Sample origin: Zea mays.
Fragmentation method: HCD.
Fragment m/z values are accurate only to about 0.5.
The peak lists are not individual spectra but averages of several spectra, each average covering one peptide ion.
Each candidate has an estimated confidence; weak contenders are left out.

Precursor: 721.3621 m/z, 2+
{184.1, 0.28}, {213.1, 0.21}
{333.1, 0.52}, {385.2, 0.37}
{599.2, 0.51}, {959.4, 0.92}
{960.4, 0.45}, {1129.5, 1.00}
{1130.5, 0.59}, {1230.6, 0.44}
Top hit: NPTGLDVPSDIADK
ID confidence: fairly confident, 90%
Mods: none; Matched intensity: 79%; Bond coverage: 4 of 13; Residues the ladder does not order: N1-P2, G4-L5, D6-I11, A12-K14
Peak assignments: 1129.5 y11+, 959.4 y9+, 1130.5 y11+ isotope, 333.1 y3+, 960.4 y9+ isotope, 1230.6 y12+, 184.1 a2+